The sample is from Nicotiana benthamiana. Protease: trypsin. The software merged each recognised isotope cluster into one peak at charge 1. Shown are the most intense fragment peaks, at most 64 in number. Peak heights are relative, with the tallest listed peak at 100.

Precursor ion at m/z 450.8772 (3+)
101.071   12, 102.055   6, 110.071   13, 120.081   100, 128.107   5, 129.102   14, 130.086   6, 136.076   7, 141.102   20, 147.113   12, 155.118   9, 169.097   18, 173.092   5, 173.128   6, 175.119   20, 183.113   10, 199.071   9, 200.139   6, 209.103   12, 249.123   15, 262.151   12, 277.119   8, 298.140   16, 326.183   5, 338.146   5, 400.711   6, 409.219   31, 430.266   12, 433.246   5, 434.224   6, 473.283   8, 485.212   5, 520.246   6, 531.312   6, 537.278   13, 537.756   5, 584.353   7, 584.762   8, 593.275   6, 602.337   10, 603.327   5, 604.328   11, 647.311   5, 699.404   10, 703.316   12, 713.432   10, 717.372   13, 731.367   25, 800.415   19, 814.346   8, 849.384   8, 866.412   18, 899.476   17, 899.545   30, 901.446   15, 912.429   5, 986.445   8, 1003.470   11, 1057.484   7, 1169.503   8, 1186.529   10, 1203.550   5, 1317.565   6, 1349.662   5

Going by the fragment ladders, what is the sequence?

The precursor is at m/z 450.8772, its charge is 3+, and its neutral mass is 1349.610 Da.

y ions read from the C-terminal end; the starting point is water plus a proton (19.018):
y1 175.119: +156.101 = R
y2 262.151: +87.032 = S
y3 409.219: +147.068 = F
y4 537.278: +128.059 = Q
y? 866.412: +329.134 = a gap (residues unknown)
y? 1003.470: +137.058 = H
y? 1203.550: +200.080 = a gap consistent with A + E
Intact peptide (MH+) less the final y ion: 147.07 = F

Take a proton (1.007) as the start and read the b series from the N-terminus:
b2 277.119: +276.112 = a gap consistent with E + F
b4 485.212: +208.093 = a gap consistent with A + H
b? 814.346: +329.134 = a gap (residues unknown)

Joining the ladders at b 277.119 and y 1203.550: 129.04 = E
Joining the ladders at b 277.119 and y 1003.470: 71.04 = A

So far the sequence reads FEAH<329.134>QFSR, with masses in place of the unread parts.

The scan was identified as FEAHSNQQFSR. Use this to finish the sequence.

The gap of 329.134 is SNQ, calculated 329.134.
Whole peptide: calculated 1349.611 Da, measured 1349.610.

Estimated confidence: 0.99
Fragment matches: imm. Q 101.07, imm. E 102.06, imm. H 110.07, imm. F 120.08, y1 175.12, internal AH 209.10, a2 249.12, y2 262.15, b2 277.12, internal EAH 338.15, y3 409.22, b4 485.21, y4-NH3 520.25, y4 537.28, y9(2+) 537.76, y10-H2O(2+) 593.28, b7 814.35, y7-NH3 849.38, y7 866.41, y8-NH3 986.45, y8 1003.47, y9-NH3 1057.48, y10-NH3 1186.53, y10 1203.55